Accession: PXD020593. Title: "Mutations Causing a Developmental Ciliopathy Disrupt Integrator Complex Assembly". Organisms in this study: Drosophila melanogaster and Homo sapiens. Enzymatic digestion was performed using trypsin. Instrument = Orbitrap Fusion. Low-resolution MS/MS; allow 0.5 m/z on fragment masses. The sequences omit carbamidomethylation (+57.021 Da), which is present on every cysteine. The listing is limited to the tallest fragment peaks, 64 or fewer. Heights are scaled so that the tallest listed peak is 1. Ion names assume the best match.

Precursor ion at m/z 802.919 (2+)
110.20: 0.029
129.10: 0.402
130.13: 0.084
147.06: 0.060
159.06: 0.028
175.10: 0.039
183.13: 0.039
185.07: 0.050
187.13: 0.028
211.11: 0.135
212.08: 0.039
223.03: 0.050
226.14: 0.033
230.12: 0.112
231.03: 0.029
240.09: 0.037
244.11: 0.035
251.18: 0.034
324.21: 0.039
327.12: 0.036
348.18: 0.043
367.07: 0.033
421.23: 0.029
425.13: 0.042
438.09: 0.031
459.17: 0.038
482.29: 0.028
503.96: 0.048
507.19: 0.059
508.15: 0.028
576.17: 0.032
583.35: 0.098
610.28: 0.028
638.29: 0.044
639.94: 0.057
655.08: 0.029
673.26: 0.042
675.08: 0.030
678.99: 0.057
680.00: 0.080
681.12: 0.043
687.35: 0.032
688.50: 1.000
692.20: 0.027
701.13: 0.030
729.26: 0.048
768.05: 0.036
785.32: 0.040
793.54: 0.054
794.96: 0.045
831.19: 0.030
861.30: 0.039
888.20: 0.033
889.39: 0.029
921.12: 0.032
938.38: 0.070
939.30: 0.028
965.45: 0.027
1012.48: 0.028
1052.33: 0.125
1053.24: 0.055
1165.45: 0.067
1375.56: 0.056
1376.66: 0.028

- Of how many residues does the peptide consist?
  13 amino acid residues.

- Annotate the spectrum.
  147.06 -> y1 +K | 507.19 -> y4 +SCL | 638.29 -> y5 +M | 938.38 -> y7 +HY | 1052.33 -> y8 +N | 1165.45 -> y9 +I | 583.35 -> y9++ | 639.94 -> y10++ +L | 1375.56 -> y11 +P | 688.50 -> y11++ | 230.12 -> b2 +TK | 327.12 -> b3 +P | 129.10 -> y1-H2O | 939.30 -> y7 M+1 | 1053.24 -> y8 M+1 | 1376.66 -> y11 M+1

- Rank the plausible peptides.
  #1 TKPLINHYMSCLK, 0.99

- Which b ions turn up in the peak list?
  b2 and b3.

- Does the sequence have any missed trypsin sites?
  Zero missed sites.

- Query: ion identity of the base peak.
  The ion y11++ accounts for m/z 688.50: the last 11 residues (PLINHYMSCLK), charge 2+.